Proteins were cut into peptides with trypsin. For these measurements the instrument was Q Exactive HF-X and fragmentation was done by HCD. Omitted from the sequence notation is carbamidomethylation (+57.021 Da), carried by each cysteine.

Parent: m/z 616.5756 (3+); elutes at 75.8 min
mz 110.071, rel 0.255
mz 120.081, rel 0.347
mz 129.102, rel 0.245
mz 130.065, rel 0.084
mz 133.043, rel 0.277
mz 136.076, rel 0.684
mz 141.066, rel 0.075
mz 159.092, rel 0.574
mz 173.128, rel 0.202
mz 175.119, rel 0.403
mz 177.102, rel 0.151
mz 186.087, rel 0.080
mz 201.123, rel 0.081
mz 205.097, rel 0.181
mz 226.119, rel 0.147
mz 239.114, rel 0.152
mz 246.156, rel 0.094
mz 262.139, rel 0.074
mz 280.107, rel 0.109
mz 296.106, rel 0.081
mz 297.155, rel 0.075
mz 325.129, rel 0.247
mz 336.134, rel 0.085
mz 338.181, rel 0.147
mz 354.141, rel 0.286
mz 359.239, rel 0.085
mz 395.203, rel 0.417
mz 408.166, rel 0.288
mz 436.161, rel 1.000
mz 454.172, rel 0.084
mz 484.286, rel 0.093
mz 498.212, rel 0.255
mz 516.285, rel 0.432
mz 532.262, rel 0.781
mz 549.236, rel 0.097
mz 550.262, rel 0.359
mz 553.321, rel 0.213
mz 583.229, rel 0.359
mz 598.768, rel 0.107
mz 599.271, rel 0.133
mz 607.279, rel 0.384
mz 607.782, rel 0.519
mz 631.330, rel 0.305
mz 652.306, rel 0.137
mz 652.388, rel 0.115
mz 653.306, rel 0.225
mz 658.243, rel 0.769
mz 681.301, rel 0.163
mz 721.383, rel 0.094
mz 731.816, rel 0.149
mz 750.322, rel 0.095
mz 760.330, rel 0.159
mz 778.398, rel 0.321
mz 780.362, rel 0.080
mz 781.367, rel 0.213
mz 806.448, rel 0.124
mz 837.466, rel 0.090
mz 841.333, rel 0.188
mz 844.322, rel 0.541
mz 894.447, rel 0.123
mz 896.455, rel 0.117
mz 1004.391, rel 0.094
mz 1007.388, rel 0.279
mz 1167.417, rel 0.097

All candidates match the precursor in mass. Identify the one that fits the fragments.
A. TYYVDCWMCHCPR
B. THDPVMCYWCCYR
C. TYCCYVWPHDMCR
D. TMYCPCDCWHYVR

(B)

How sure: 99%
Ion assignments: 175.119 (y1), 338.181 (y2), 498.212 (y3), 658.243 (y4), 844.322 (y5), 1007.388 (y6), 1167.417 (y7), 239.114 (b2), 354.141 (b3), 550.262 (b5), 681.301 (b6), 841.333 (b7), 1004.391 (b8), 336.134 (b3-H2O), 653.306 (a6), 110.071 (immonium H), 133.043 (immonium C(cam)), 136.076 (immonium Y), 159.092 (immonium W)